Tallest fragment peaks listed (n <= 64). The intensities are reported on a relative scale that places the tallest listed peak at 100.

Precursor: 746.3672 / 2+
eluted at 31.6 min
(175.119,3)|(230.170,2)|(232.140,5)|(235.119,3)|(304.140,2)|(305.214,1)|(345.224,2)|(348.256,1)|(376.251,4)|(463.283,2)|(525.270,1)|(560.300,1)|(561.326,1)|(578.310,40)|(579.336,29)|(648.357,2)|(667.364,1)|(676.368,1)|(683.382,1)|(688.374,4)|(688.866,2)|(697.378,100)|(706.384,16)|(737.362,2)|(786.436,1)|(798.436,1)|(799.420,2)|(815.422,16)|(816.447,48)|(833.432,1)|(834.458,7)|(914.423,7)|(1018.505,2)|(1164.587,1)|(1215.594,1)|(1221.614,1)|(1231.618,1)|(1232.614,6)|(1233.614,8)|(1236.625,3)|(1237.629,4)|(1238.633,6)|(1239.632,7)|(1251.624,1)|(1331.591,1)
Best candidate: [TMTpro]-ASDPAS[Phospho]PHIGR
Probability: 99%
Error: -0.3 ppm; Share of listed intensity explained: 76%; Bonds covered: 7 of 10; Protein: Supervillin (SVIL, O95425); Location: 45-55; Taxon: Homo sapiens; Order taken from the database: P4-S6, P7-H8
Fragment annotation: {"697.378": "p-H3PO4^2", "816.447": "y8-H3PO4", "578.310": "b3", "579.336": "y5", "815.422": "b6-H3PO4", "914.423": "y8", "232.140": "y2", "376.251": "b1", "235.119": "internal PH", "175.119": "y1", "463.283": "b2", "1018.505": "y10-H3PO4", "345.224": "y3", "737.362": "p-H2O^2", "648.357": "y6-H3PO4", "560.300": "b3-H2O", "348.256": "a1", "525.270": "b8-H3PO4^2", "305.214": "intact tag"}

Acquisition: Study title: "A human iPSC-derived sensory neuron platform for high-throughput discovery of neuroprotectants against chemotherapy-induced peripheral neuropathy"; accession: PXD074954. Organism: Homo sapiens. Sample details: run type: fraction series; extract: Fe-NTA phosphopeptide enrichment; fraction: 19. The sample was digested using trypsin. Acquired on Orbitrap Ascend with HCD.